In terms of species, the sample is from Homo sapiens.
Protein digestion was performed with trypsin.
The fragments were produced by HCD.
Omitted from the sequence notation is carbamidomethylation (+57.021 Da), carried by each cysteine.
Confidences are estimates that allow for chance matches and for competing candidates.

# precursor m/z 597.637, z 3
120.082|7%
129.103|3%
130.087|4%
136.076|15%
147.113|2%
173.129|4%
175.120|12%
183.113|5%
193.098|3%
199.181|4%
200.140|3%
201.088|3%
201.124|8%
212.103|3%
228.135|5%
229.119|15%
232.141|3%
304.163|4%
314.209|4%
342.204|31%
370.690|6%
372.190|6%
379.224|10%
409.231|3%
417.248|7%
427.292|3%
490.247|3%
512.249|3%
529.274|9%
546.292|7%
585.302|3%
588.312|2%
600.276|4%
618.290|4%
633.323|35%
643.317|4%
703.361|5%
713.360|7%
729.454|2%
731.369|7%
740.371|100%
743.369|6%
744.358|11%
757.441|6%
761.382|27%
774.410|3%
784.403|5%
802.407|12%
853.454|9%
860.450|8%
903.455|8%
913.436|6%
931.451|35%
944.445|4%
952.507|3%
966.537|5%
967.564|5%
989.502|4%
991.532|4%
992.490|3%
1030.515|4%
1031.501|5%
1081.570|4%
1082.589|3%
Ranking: {"(ac)-SSARSSIAEVQSEIER": 0.99}
Monoisotopic mass: 1789.8806 Da
Explained intensity: 39%
Cleavages seen: 10 of 15
Source protein: Voltage-dependent L-type calcium channel subunit beta-3 (CACNB3, P54284)
Organism: Homo sapiens
Measured neutral mass: 1789.889 Da
Marked peaks:
| m/z | ion |
|---|---|
| 175.120 | y(1) |
| 304.163 | y(2) |
| 417.248 | y(3) |
| 546.292 | y(4) |
| 633.323 | y(5) |
| 761.382 | y(6) |
| 860.450 | y(7) |
| 989.502 | y(8) |
| 618.290 | b(6) |
| 731.369 | b(7) |
| 802.407 | b(8) |
| 931.451 | b(9) |
| 1030.515 | b(10) |
| 743.369 | y(6)-H2O |
| 372.190 | y(6)-H2O^2+ |
| 600.276 | b(6)-H2O |
| 713.360 | b(7)-H2O |
| 784.403 | b(8)-H2O |
| 913.436 | b(9)-H2O |
| 774.410 | a(8) |
| 903.455 | a(9) |